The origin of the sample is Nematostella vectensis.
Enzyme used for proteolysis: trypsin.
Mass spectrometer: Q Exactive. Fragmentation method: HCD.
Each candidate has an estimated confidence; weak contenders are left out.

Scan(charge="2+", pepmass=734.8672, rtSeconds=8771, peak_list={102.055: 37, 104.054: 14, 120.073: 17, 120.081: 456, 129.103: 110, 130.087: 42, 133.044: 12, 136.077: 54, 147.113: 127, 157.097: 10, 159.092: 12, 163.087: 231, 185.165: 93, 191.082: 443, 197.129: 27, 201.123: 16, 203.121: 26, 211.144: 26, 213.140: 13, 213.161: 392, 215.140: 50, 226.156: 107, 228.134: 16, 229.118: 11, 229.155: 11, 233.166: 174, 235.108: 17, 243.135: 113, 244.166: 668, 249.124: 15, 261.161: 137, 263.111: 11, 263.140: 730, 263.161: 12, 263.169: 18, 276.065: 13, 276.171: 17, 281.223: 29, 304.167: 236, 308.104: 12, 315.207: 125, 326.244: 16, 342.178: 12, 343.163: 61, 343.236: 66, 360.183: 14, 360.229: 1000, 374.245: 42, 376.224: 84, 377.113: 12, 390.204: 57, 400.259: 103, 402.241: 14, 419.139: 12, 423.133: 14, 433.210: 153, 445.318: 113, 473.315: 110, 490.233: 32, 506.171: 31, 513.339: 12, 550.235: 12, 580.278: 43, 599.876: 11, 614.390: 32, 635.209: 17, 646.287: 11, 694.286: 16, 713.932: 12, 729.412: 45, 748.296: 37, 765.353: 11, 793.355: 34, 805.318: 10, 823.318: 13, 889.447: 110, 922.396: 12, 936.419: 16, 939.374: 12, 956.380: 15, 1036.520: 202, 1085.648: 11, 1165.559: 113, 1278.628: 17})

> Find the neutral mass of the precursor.
Result 1467.720 Da; calc: (m/z − 1.00728) × 2.

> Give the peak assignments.
  102.055 immonium E
  120.081 immonium F
  129.103 y1-18
  130.087 y1-17
  133.044 immonium C(cam)
  147.113 y1
  157.097 GV internal
  163.087 a1
  191.082 b1
  197.129 VP internal
  215.140 TI internal
  226.156 y2-18
  243.135 LE internal
  244.166 y2
  276.065 C[Carbamidomethyl]D internal
  276.171 a2
  304.167 b2
  343.236 y3
  377.113 C[Carbamidomethyl]DT internal
  390.204 LEF internal
  400.259 y4
  423.133 FC[Carbamidomethyl]D internal
  433.210 b3
  513.339 y5
  550.235 LEFC[Carbamidomethyl] internal
  580.278 b4
  614.390 y6
  729.412 y7
  889.447 y8
  956.380 b7
  1036.520 y9
  1165.559 y10

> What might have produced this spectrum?
[Carbamyl]-FLEFC[Carbamidomethyl]DTIGVPK - very likely, 90%

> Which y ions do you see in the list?
y1, y2, y3, y4, y5, y6, y7, y8, y9 and y10.

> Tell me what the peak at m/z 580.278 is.
The ion b4 gives the peak at m/z 580.278; it corresponds to the first 4 residues (FLEF), charge 1+.

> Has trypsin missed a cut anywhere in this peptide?
The peptide contains none.

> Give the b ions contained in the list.
b1, b2, b3, b4 and b7.